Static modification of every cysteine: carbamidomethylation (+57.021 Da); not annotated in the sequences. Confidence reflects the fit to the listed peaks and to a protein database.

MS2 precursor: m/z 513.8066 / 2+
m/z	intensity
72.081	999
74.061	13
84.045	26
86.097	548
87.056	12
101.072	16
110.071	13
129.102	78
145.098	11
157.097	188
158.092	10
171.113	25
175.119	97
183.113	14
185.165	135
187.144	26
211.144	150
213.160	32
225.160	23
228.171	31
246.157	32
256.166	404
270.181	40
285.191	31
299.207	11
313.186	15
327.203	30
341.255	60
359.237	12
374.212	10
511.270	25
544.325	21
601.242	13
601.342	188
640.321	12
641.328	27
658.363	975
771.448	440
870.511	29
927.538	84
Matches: {"VGVIGGGQLAR": 0.99}
PTMs: none | Calculated mass: 1025.5982 Da | Precursor mass error: +0.5 ppm | Matched intensity: 91% | Bonds covered: 9 of 10 | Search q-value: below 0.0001 | Order not fixed by the main ion series: G7-Q8
Peak identities:
Imm-V	72.081
Imm-Q-NH3	84.045
Imm-L/I	86.097
Imm-Q	101.072
a2	129.102
b2	157.097
y1-NH3	158.092
int. IG	171.113
y1	175.119
int. VI-CO	185.165
int. VI	213.160
a3	228.171
y2	246.157
b3	256.166
int. GVI	270.181
int. QLA	313.186
int. GVIG	327.203
y3	359.237
y5	544.325
y6	601.342
y7	658.363
y8	771.448
y9	870.511
y10	927.538

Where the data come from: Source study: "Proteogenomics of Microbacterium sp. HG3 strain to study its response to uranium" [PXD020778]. Biological source: Microbacterium sp. Conditions of this sample: strain: HG3. Proteolysis: trypsin. Data were collected on Q Exactive HF.